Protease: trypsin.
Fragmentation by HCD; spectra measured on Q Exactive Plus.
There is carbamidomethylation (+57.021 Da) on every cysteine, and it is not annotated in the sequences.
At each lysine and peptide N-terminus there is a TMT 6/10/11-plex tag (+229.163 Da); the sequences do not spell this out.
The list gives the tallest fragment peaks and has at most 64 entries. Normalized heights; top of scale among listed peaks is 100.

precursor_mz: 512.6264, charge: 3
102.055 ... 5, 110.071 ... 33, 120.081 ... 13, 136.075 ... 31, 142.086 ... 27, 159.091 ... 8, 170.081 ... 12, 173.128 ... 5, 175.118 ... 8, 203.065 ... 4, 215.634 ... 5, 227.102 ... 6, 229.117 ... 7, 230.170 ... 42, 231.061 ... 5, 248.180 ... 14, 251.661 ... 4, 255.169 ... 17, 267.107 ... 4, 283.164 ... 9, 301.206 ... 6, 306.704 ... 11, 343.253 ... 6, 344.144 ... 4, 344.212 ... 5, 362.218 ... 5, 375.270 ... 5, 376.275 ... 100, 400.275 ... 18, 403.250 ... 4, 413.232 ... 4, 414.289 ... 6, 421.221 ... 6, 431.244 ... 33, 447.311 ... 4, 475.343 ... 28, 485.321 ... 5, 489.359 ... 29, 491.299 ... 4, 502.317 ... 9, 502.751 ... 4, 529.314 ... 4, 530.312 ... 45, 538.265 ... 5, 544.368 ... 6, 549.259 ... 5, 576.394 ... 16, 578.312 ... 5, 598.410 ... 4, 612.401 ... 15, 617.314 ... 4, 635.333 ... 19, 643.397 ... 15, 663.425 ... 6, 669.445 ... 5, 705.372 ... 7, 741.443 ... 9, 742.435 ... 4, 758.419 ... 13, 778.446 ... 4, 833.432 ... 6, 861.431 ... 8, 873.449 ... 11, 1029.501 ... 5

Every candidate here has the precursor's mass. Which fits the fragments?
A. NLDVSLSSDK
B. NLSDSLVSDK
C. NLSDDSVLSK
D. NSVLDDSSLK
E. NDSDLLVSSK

Choice D (NSVLDDSSLK). The b and y ion matches total 5 for A, 3 for B, 4 for C, 11 for D and 2 for E.

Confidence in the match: confident
Matched peaks: 230.170 intact tag, 344.144 internal-LDD, 344.212 b1, 376.275 y1, 403.250 a2, 413.232 b2-H2O, 431.244 b2, 489.359 y2, 502.317 a3, 530.312 b3, 576.394 y3, 643.397 b4, 663.425 y4, 758.419 b5, 778.446 y5, 873.449 b6, 1029.501 b8-H2O